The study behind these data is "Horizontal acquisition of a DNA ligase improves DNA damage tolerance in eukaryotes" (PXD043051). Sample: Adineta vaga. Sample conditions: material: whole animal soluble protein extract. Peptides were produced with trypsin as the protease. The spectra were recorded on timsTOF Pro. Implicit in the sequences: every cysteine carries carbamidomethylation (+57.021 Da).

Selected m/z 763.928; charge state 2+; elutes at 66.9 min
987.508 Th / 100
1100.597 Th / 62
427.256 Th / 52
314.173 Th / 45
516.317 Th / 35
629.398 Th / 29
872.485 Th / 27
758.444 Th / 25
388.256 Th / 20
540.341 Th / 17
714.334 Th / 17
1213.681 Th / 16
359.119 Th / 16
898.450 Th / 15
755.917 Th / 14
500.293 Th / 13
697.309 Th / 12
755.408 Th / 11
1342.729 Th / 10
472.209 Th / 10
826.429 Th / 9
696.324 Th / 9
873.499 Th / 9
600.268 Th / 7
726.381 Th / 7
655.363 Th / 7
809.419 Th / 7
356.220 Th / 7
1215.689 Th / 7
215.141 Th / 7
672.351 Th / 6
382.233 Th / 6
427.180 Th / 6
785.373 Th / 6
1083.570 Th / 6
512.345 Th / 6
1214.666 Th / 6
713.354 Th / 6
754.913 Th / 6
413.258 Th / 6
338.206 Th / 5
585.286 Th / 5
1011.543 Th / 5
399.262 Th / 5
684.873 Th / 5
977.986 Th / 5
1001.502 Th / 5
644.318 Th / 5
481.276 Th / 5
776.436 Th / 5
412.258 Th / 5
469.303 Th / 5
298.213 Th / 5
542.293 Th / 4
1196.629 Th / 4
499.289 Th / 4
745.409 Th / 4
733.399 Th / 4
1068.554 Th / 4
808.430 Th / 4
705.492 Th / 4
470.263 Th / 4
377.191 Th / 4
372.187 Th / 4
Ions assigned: 388.256 [y3], 516.317 [y4], 629.398 [y5], 758.444 [y6], 872.485 [y7], 987.508 [y8], 1100.597 [y9], 1213.681 [y10], 1342.729 [y11], 314.173 [b3], 427.256 [b4], 540.341 [b5], 655.363 [b6], 898.450 [b8], 1011.543 [b9], 499.289 [y4-NH3], 1083.570 [y9-NH3], 542.293 [y9-NH3++], 399.262 [a4], 512.345 [a5], 754.913 [prec-H2O++], 755.408 [prec-NH3++], 338.206 [int. IEL-H2O], 356.220 [int. IEL], 359.119 [int. DNE], 469.303 [int. IELL]
Suggested sequence: AIELLDNEIQLQK (confident)
Modifications: none
Molecular formula: C67H115N17O23
Calculated monoisotopic mass: 1525.8352 Da
Intensity explained: 68%
Cleavages seen: 9 of 12
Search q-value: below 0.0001